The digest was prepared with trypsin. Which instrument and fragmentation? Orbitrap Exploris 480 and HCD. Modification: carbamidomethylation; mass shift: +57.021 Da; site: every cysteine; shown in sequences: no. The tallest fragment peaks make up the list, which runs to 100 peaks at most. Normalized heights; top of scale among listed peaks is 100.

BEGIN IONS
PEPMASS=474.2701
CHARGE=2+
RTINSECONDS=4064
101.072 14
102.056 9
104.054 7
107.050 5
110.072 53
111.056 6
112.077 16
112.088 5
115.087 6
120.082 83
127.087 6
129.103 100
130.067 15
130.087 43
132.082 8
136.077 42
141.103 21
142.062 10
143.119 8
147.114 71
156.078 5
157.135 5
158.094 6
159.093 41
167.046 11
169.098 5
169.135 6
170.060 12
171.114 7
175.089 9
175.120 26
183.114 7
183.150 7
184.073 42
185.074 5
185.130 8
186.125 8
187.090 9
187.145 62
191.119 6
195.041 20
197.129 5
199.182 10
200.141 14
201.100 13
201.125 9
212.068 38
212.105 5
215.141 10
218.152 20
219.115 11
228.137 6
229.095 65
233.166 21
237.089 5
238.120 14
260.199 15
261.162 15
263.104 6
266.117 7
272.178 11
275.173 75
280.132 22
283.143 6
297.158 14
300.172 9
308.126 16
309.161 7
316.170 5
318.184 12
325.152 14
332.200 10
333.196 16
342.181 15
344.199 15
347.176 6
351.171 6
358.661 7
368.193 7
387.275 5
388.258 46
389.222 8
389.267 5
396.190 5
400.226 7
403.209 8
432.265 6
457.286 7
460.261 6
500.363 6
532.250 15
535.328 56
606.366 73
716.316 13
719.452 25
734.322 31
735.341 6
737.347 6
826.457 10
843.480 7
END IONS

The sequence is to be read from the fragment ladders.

The 2+ precursor ion, m/z 474.2701, has neutral mass 946.526 Da.

y series, C-terminal end first, starting from the mass of water plus a proton (19.018):
y1 147.114: +128.096 = K
y2 218.152: +71.038 = A
y3 275.173: +57.021 = G
y4 388.258: +113.085 = L/I
y5 535.328: +147.070 = F
y6 606.366: +71.038 = A
y7 719.452: +113.086 = L/I
Last y ion to MH+: 228.08 = a gap that may be M + P, or N + N (this step gives no order)

Starting from a proton (1.007), the b series reads from the N-terminus:
b2 229.095: +228.088 = a gap that may be M + P, or N + N (this step gives no order)
b3 342.181: +113.086 = L/I

From these steps alone: (228.088 Da)LAFLGAK. Read L as L or I.

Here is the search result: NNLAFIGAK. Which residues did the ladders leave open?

228.088: NN, 228.086 by calculation
The whole peptide comes to 946.524 Da, against 946.526 measured.

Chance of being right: 99%
Peak identities: immonium F 120.082, y1-H2O 129.103, y1-NH3 130.087, y1 147.114, y2-H2O 200.141, a2 201.100, y2-NH3 201.125, b2-NH3 212.068, y2 218.152, b2 229.095, y3 275.173, internal FIG 318.184, b3-NH3 325.152, internal LAF 332.200, b3 342.181, y4 388.258, internal AFIG 389.222, b4-NH3 396.190, y5 535.328, y6 606.366, y7 719.452